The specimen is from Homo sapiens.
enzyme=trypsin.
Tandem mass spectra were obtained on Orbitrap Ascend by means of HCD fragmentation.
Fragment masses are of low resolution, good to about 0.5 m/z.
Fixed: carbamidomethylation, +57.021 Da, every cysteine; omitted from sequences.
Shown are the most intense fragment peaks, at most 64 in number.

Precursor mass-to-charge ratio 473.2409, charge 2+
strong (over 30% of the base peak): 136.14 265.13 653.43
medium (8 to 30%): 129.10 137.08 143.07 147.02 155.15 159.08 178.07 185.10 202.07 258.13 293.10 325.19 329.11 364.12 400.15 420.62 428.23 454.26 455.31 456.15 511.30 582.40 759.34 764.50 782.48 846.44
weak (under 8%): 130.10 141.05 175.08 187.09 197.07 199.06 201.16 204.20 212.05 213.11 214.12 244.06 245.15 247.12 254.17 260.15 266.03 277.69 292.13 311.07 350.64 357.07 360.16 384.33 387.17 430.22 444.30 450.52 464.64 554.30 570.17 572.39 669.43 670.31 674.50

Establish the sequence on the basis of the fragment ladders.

Precursor m/z 473.2409 at 2+ works out to 944.467 Da neutral mass.

y series, reading in from the C-terminus, initial value water plus a proton (19.018):
y? 155.15: +136.13 = a stretch of undetermined residues
y? 254.17: +99.02 = V
y? 325.19: +71.02 = A
y? 454.26: +129.07 = E
y? 511.30: +57.04 = G
y? 582.40: +71.10 = A
y? 653.43: +71.03 = A
y? 782.48: +129.05 = E
Difference between MH+ and the last y ion: 162.99 = Y

Reading from the N-terminal end, the b series starts at a proton (1.007):
b2 293.10: +292.09 = tentatively E + Y, order unknown
b3 364.12: +71.02 = A

Partial sequence: YEAAGEAV{136.13}.

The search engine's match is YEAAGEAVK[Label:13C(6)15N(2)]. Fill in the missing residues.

K[Label:13C(6)15N(2)] accounts for the 136.13 gap (calc. 136.109).
The peptide's calculated mass is 944.469 Da.

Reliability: 99%
Fragment ions: y1 at 155.15, y2 at 254.17, y3 at 325.19, y4 at 454.26, y5 at 511.30, y6 at 582.40, y7 at 653.43, y8 at 782.48, b2 at 293.10, b3 at 364.12, a2 at 265.13